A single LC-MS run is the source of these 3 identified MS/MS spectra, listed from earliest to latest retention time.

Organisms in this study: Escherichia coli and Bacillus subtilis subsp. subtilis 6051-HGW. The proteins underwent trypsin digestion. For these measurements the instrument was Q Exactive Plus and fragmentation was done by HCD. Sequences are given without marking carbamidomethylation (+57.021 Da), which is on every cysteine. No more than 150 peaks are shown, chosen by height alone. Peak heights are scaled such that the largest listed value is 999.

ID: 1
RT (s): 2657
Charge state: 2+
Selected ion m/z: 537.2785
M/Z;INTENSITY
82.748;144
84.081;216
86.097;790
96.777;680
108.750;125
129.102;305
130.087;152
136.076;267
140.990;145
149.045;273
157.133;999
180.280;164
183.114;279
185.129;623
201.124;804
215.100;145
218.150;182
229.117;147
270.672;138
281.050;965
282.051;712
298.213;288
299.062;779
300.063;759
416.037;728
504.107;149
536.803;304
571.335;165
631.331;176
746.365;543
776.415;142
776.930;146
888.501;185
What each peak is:
218.150: y2 +AK
631.331: y6
746.365: y7 +D
229.117: b2 +EV
129.102: y1-H2O
130.087: y1-NH3
201.124: a2
84.081: imm(K-NH3)
ID: EVVDANVEAK
P(correct): 90%
Monoisotopic mass: 1072.5401 Da
Error: +2.2 ppm
Matched intensity: 20%
Bonds covered: 4 of 9
From protein: Glutamine--fructose-6-phosphate aminotransferase [isomerizing] (glmS, P0CI73)
Protein positions: 56-65
Protein's organism: Bacillus subtilis

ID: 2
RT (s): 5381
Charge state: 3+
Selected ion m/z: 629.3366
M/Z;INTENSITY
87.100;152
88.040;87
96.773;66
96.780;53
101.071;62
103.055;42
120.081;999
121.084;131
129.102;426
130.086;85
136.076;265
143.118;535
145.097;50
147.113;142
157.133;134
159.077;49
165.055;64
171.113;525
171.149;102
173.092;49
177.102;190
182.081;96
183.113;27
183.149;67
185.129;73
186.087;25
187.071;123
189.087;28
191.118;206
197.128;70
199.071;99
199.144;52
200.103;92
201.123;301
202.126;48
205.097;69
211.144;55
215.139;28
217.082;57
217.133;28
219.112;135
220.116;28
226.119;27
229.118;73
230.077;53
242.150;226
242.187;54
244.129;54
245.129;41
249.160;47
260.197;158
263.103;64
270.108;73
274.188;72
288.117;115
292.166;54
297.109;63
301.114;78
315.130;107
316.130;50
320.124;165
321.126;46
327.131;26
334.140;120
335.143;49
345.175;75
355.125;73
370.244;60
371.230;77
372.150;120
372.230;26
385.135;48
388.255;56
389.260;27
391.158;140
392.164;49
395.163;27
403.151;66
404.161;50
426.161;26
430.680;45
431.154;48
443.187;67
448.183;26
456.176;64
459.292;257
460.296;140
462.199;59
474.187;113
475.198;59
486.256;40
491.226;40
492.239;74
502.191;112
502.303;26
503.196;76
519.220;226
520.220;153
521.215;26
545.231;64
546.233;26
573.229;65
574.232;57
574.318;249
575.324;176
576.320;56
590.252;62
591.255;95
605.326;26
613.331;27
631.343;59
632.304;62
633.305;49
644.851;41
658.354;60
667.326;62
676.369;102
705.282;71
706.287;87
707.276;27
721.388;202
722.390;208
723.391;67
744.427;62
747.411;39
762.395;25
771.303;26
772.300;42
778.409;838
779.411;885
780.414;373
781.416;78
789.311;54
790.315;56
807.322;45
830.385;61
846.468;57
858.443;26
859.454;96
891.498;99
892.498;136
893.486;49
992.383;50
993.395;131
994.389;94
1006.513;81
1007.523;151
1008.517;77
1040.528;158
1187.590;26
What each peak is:
182.081: y1 +Y
297.109: y2 +D
667.326: y5 +KEL
830.385: y6 +Y
1040.528: y8 +PL
1187.590: y9 +F
658.354: y10++ +K
858.443: y14++
171.113: b2 +VA
242.150: b3 +A
846.468: b8
521.215: y4-H2O
143.118: a2
345.175: internal TDK
371.230: internal KEL
486.256: internal KELD
502.303: internal PLYK
631.343: internal PLYKE
744.427: internal PLYKEL
88.040: imm(D)
120.081: imm(F)
136.076: imm(Y)
121.084: imm(F) isotope
372.230: internal KEL isotope
ID: VAALTDKFPLYKELDY
P(correct): 99%
Monoisotopic mass: 1884.9873 Da
Error: +0.3 ppm
Matched intensity: 23%
Bonds covered: 9 of 15
From protein: Serine hydroxymethyltransferase (glyA, P39148)
Protein positions: 400-415
Protein's organism: Bacillus subtilis
Further peaks fit a co-eluting peptide: FADNAADTADIGFDAQLK (3+), giving y1 147.113, b2 219.112, y2 260.197, b3 334.140, y3 388.255, b4 448.183, y4 459.292, b5 519.220, y5 574.318, b6 590.252, b7 705.282, y6 721.388, y7 778.409, y8 891.498, y9 1006.513

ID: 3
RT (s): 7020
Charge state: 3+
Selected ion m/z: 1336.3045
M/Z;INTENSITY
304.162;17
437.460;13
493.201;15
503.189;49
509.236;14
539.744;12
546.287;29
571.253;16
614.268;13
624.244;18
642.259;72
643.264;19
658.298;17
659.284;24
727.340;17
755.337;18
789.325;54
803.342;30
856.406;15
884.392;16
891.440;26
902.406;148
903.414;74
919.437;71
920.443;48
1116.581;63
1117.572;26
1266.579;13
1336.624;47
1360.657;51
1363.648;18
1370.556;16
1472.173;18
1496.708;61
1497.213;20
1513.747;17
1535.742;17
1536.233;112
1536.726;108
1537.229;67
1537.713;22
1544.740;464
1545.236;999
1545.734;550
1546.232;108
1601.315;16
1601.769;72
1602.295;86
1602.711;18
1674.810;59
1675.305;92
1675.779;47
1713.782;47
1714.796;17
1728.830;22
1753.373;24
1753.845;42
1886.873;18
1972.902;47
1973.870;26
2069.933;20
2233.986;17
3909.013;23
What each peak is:
546.287: y5
1116.581: y10
1360.657: y12 +ED
1713.782: y15 +HTD
1972.902: y18 +STA
1544.740: y28++
1674.810: y30++ +FL
503.189: b5
659.284: b7 +GV
919.437: b9 +FL
884.392: y16-NH3++
1535.742: y28-H2O++
1536.233: y28-NH3++
642.259: b7-NH3
789.325: b8-NH3
902.406: b9-NH3
891.440: a9
304.162: internal GVF
643.264: b7-NH3 isotope
903.414: b9-NH3 isotope
920.443: b9 isotope
1536.726: y28-NH3++ isotope
1537.229: y28-NH3++ 2nd isotope
1545.236: y28++ isotope
1545.734: y28++ 2nd isotope
1546.232: y28++ 3rd isotope
1675.305: y30++ isotope
1714.796: y15 isotope
ID: GMANEGVFLPPSQFEGLFLSTAHTDEDIENTIQAAEK
P(correct): 90%
Monoisotopic mass: 4005.8942 Da
Error: -0.6 ppm
Matched intensity: 80%
Bonds covered: 8 of 36
From protein: Glutamate-1-semialdehyde 2,1-aminomutase (hemL, P30949)
Protein positions: 386-422
Protein's organism: Bacillus subtilis